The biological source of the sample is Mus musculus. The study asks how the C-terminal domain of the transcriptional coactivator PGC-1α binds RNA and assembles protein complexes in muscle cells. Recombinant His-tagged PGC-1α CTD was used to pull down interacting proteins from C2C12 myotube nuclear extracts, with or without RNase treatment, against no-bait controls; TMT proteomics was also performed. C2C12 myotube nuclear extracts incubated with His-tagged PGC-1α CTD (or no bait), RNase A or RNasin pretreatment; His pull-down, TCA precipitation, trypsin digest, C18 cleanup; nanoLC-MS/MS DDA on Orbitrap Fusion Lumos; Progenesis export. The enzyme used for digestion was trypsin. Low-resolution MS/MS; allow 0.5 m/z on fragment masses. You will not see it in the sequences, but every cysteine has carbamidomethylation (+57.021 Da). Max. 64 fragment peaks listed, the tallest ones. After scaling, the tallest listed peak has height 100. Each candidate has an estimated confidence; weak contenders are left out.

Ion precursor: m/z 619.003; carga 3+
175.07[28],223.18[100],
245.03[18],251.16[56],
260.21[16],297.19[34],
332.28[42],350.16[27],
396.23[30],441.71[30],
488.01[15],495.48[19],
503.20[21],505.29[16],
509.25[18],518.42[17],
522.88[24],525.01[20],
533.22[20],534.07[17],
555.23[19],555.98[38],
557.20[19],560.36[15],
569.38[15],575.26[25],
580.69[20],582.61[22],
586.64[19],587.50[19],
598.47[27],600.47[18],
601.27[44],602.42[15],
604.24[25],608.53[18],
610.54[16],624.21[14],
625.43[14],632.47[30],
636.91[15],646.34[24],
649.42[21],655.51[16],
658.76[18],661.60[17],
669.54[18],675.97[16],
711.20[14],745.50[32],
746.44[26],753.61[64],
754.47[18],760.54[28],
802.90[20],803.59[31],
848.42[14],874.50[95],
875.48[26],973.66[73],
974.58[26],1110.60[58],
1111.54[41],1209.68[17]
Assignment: HIVPAQVHVNGGALASER - high, 99%
Molecular formula: C80H131N27O24
Monoisotopic mass: 1853.9860 Da
Share of listed intensity explained: 51%
Bond coverage: 9 of 17
Protein: Tensin-1 (Tns1, E9Q0S6)
Position in protein: 650-667
Precursor neutral mass: 1853.987 Da
Stretches of unproven order: H1-I2, P4-A5, Q6-V7, G11-A13, L14-E17
Ion assignments: 175.07: y1 +R | 575.26: y5 | 760.54: y8 +GGA | 874.50: y9 +N | 973.66: y10 +V | 1110.60: y11 +H | 555.98: y11²⁺ | 669.54: y13²⁺ +QV | 753.61: y15²⁺ +PA | 802.90: y16²⁺ +V | 251.16: b2 +HI | 350.16: b3 +V | 518.42: b5 +PA | 745.50: b7 +QV | 441.71: b8²⁺ +H | 332.28: b3-H2O | 223.18: a2 | 646.34: y6 or b6 | 1209.68: y12 or b12 | 875.48: y9 iso1 | 974.58: y10 iso1 | 1111.54: y11 iso1